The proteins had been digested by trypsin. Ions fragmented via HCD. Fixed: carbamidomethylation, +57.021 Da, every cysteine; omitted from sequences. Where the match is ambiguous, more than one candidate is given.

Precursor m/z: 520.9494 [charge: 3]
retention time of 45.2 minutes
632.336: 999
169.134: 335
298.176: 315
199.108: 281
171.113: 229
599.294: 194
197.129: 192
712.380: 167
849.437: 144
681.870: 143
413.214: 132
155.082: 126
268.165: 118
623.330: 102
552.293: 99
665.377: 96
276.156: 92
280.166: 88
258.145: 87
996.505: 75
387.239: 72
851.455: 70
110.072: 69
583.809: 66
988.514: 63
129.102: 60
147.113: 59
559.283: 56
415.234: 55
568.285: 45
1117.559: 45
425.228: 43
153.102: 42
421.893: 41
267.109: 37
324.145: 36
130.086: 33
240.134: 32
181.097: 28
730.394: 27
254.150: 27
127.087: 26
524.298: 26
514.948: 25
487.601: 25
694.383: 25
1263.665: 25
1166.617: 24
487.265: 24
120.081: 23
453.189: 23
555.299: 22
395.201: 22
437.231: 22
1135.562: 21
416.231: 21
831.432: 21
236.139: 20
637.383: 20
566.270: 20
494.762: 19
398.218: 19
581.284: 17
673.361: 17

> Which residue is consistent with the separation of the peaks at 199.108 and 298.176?
Between the peaks lies a gap of 99.068, matching valine (V), for which the residue mass is 99.068.

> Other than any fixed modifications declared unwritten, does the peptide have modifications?
No, none to report.

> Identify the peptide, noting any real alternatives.
TPVPGLFHLWHEK
Conf.: very strong

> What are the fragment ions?
immonium H 110.07 | immonium F 120.08 | internal-PG-28 127.09 | y1-18 129.10 | y1-17 130.09 | y1 147.11 | internal-PG 155.08 | internal-PV-28 169.13 | a2 171.11 | b2-18 181.10 | internal-PV 197.13 | b2 199.11 | internal-VPG 254.15 | y2-18 258.15 | internal-HE 267.11 | internal-PGL 268.17 | y2 276.16 | b3-18 280.17 | b3 298.18 | internal-WH 324.15 | y3-18 395.20 | internal-LFH 398.22 | y3 413.21 | internal-PGLF 415.23 | b8-18(2+) 416.23 | y10(3+) 421.89 | internal-HLW 437.23 | internal-WHE 453.19 | y12(3+) 487.27 | y12(3+) isotope 487.60 | prec-18(3+) 514.95 | internal-PGLFH 552.29 | y8(2+) 555.30 | internal-LWHE 566.27 | y4-18 581.28 | y9(2+) 583.81 | y4 599.29 | y10-18(2+) 623.33 | y10(2+) 632.34 | internal-PGLFHL 665.38 | y11-17(2+) 673.36 | y11(2+) 681.87 | y5 712.38 | y12(2+) 730.39 | y6-18 831.43 | y6 849.44 | y7 996.51 | y9 1166.62 | y10 1263.67